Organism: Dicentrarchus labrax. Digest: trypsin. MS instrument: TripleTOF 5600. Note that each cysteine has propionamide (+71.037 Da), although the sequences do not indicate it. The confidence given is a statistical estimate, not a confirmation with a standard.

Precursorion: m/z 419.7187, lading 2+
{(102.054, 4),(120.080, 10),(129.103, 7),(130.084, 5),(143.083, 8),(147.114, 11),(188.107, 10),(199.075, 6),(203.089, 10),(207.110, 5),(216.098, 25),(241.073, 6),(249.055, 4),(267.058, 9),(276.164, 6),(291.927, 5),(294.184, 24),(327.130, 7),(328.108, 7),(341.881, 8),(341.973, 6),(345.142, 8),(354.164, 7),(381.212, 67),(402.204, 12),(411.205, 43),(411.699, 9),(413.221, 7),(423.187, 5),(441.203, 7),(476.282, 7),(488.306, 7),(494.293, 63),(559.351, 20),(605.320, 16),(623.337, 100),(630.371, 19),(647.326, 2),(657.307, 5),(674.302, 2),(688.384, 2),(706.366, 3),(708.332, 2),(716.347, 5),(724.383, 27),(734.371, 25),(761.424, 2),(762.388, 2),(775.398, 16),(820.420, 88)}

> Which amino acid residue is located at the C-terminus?
Lysine, i.e. K.

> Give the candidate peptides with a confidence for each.
NTELSFK
ID confidence: near certain, 99%

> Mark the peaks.
  147.114 y1
  294.184 y2
  381.212 y3
  494.293 y4
  623.337 y5
  724.383 y6
  216.098 b2
  345.142 b3
  129.103 y1-H2O
  130.084 y1-NH3
  476.282 y4-H2O
  605.320 y5-H2O
  706.366 y6-H2O
  199.075 b2-NH3
  327.130 b3-H2O
  328.108 b3-NH3
  441.203 b4-NH3
  674.302 b6-H2O
  411.205 p-NH3²⁺
  102.054 immonium E
  120.080 immonium F

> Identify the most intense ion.
The signal at m/z 623.337 corresponds to y5, namely the last 5 residues (ELSFK), charge 1+.

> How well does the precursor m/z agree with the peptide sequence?
Calc. m/z 419.7189, error -0.5 ppm.